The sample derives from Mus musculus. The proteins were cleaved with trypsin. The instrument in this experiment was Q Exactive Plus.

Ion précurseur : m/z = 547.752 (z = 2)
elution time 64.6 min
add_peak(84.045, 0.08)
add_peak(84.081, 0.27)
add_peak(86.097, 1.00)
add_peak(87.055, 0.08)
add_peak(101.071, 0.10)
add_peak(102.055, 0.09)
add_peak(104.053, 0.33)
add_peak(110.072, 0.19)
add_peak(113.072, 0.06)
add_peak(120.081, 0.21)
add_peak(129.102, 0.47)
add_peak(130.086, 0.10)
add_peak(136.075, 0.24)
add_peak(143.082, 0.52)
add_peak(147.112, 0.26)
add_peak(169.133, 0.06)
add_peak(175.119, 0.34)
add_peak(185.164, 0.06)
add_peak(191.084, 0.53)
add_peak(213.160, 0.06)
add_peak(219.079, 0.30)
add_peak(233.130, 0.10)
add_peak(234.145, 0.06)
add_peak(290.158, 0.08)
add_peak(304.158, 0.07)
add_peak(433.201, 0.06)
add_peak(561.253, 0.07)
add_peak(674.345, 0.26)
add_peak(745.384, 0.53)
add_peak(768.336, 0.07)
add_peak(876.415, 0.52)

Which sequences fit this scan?
SMMALQEER
Est. probability: 99%
Other candidates: none in contention

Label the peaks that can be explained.
86.097 -> immonium L/I, 191.084 -> a2, 745.384 -> y6, 876.415 -> y7, 175.119 -> y1, 104.053 -> immonium M, 219.079 -> b2, 674.345 -> y5, 101.071 -> immonium Q, 102.055 -> immonium E, 84.045 -> immonium E-18, 561.253 -> y4, 304.158 -> y2, 433.201 -> y3

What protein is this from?
Jouberin (Ahi1, Q8K3E5), residues 399 to 407.

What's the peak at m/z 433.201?
Peak m/z 433.201 -> y3: the last 3 residues (EER), charge 1+.

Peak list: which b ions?
b2.